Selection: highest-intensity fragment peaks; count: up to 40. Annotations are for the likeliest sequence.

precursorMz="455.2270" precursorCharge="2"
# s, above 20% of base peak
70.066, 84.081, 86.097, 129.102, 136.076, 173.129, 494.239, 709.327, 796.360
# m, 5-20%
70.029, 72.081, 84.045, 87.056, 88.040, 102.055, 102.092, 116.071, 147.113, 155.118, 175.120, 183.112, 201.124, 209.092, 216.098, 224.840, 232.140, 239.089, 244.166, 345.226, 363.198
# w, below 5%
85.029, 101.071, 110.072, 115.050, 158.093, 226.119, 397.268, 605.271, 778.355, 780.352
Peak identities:
175.12  y1 +R
363.20  y3 +ST
494.24  y4 +M
709.33  y6 +SQ
796.36  y7 +S
201.12  b2 +LS
158.09  y1-17
605.27  y5-17
778.36  y7-18
183.11  b2-18
173.13  a2
216.10  int(SQ)
84.05  imm. Q-17
86.10  imm. L/I
101.07  imm. Q
Top hit: LSSQMSTR, 99%
Modifications: none | Molecular formula: C35H64N12O14S | Error: +1.0 ppm | Matched intensity: 49% | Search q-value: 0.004 | Specificity: one end was not made by the enzyme | Order not shown by the fragments: S3-Q4, S6-T7

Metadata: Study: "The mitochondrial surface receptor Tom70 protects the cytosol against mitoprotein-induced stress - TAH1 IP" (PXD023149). The origin of the sample is Saccharomyces cerevisiae. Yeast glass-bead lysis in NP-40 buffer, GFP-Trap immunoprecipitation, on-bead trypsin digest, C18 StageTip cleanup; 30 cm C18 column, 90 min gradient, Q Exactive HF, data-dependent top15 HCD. The sample: material: cell lysate; extract: GFP-Trap immunoprecipitate. The proteins had been digested by trypsin. Instrument | Q Exactive HF. Fragments with a clear isotope pattern were recalculated as singly charged ions.